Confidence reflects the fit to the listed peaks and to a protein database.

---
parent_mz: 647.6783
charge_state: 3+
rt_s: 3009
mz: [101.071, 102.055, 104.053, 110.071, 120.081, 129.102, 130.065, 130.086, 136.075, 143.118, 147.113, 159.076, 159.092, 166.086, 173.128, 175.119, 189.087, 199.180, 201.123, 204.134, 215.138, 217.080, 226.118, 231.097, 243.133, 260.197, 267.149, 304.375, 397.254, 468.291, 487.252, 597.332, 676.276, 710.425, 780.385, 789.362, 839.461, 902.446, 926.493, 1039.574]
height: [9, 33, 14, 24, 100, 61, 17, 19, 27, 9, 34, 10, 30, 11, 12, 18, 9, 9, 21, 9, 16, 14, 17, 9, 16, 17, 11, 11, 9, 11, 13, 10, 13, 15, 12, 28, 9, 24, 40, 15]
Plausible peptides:
  DKSDTELLISELEAHIK (almost certain)
Elemental formula: C84H141N21O31 | Monoisotopic mass: 1940.0102 Da | Precursor error: +1.5 ppm | Backbone bonds with an ion: 12 of 16 | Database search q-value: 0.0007 | Protein match: Uncharacterized protein (PCOR1329_LOCUS68749, A0ABN9WQN4) | Neutral mass: 1940.013 Da | Residues whose order the peaks leave open: D1-S3, D4-E6
What each peak is:
ion	m/z
y1-H2O+	129.102
y8+	926.493
y1+	147.113
imm(E)	102.055
b7+	789.362
imm(H)	110.071
b8+	902.446
y1-NH3+	130.086
y2+	260.197
b2-H2O+	226.118
y9+	1039.574
y6+	710.425
b6+	676.276
b3++	166.086
y4+	468.291
y5+	597.332
y3+	397.254
y7+	839.461

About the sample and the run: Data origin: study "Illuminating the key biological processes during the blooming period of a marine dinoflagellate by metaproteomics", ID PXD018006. organism=Prorocentrum donghaiense. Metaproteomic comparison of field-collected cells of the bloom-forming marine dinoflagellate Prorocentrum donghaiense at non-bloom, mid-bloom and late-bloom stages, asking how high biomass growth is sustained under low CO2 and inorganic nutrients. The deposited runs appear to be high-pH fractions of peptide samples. Sample conditions: material: cells (field phytoplankton); setting: coastal sea, dinoflagellate bloom area; extract: tryptic peptides, high-pH reversed-phase fraction. Proteins were proteolysed with trypsin. Acquisition details: instrument Q Exactive HF, fragmentation HCD.